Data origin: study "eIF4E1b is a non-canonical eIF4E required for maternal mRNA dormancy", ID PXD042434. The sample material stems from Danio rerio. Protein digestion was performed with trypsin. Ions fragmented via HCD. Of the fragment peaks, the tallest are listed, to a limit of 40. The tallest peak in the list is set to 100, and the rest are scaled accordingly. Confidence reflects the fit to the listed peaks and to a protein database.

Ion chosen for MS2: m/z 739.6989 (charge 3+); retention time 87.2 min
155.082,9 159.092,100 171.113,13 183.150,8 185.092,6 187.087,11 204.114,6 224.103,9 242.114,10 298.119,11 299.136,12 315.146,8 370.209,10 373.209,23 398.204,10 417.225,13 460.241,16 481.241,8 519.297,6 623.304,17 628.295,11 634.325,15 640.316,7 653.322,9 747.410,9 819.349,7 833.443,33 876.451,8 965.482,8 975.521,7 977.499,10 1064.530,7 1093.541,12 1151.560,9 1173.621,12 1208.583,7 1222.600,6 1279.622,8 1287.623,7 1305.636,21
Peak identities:
mz,ion
519.297,y5
634.325,y6 +N[Deamidated]
747.410,y7 +L
876.451,y8 +E
975.521,y9 +V
1173.621,y11 +PT
Peptide candidates:
- ADSNSNPGSITPTVELN[Deamidated]GLAMK (probable)
Chemical formula: C92H153N25O36S
Precursor mass error: +5.3 ppm
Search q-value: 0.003